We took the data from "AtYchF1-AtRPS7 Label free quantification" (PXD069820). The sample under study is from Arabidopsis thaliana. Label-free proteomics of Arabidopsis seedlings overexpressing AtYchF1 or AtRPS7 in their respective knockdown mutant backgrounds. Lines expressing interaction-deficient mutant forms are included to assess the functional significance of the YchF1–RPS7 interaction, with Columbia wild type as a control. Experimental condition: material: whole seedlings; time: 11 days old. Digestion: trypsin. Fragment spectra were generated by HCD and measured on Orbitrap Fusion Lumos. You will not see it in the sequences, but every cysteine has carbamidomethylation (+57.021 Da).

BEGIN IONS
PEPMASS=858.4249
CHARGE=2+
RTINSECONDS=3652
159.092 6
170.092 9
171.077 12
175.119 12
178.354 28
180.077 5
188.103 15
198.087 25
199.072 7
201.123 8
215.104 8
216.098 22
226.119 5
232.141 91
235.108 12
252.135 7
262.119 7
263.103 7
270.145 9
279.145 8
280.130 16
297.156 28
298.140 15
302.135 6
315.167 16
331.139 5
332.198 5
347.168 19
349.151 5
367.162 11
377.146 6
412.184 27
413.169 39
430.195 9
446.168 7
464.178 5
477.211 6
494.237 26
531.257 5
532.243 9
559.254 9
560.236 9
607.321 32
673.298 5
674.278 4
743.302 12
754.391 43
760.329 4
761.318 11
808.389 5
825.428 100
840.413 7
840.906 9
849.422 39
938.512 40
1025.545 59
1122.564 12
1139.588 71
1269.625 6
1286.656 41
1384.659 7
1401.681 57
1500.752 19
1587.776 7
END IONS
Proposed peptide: QSVDFNSIAFLFDGR
Est. probability: 0.99
PTMs: none; Formula: C78H114N20O24; Precursor error: +2.2 ppm; Explained intensity: 86%; Backbone bonds with an ion: 14 of 14; Source protein: Small ubiquitin-related modifier 2 (SUMO2, Q9FLP6)
Peak identities: y1 at 175.119, a2 at 188.103, b2-18 at 198.087, b2-17 at 199.072, internal SI at 201.123, internal VD at 215.104, b2 at 216.098, y2 at 232.141, internal DF-28 at 235.108, internal FN at 262.119, internal DF at 263.103, b3-18 at 297.156, b3-17 at 298.140, internal SVD at 302.135, b3 at 315.167, internal FNS-18 at 331.139, internal IAF at 332.198, y3 at 347.168, internal FNS at 349.151, internal DFN at 377.146, b4-18 at 412.184, b4-17 at 413.169, b4 at 430.195, internal DFNS at 464.178, y4-17 at 477.211, y4 at 494.237, b5-18 at 559.254, b5-17 at 560.236, y5 at 607.321, b6-18 at 673.298, b6-17 at 674.278, y6 at 754.391, b7-18 at 760.329, b7-17 at 761.318, y7 at 825.428, precursor-18(2+) at 849.422, y8 at 938.512, y9 at 1025.545, y10-17 at 1122.564, y10 at 1139.588, y11-17 at 1269.625, y11 at 1286.656, y12-17 at 1384.659, y12 at 1401.681, y13 at 1500.752, y14 at 1587.776